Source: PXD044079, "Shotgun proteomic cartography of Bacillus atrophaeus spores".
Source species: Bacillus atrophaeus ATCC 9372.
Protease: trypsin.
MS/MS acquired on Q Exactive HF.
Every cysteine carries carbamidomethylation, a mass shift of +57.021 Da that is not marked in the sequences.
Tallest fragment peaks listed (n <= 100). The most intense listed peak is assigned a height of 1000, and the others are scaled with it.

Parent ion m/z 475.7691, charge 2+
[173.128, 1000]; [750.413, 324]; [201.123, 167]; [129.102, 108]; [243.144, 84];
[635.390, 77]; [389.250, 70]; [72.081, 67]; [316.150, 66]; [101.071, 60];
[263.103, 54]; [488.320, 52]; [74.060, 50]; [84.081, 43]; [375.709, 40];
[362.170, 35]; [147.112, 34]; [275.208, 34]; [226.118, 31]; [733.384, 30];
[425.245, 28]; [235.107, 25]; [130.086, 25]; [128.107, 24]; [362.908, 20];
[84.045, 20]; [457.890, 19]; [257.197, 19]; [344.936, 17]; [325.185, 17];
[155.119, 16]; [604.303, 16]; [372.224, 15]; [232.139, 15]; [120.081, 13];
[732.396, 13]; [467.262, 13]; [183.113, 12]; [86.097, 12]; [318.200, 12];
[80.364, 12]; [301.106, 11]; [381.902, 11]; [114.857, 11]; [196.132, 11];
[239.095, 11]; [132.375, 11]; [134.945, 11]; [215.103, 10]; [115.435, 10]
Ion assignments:
mz,ion
72.081,imm(V)
74.060,a1
84.081,imm(K-NH3)
120.081,imm(F)
129.102,y1-H2O
130.086,y1-NH3
147.112,y1
173.128,a2
183.113,b2-H2O
201.123,b2
215.103,int(VD)
235.107,int(DF-CO)
243.144,int(NK)
257.197,y2-H2O
263.103,int(DF)
275.208,y2
316.150,b3
318.200,y5++
362.170,int(VDF)
372.224,y3-NH3
375.709,y6++
389.250,y3
425.245,y7++
488.320,y4
635.390,y5
732.396,y6-H2O
733.384,y6-NH3
750.413,y6
Top hit: TVDFVNKK (99%)
Modifications: none
Formula: C43H71N11O13
Theoretical neutral mass: 949.5233 Da
Share of listed intensity explained: 87%
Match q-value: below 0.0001
Source protein: Glucose-6-phosphate isomerase (pgi, A0ABM5M0D8)
Residues: 357-364
Measured neutral mass: 949.524 Da
Stretches of unproven order: none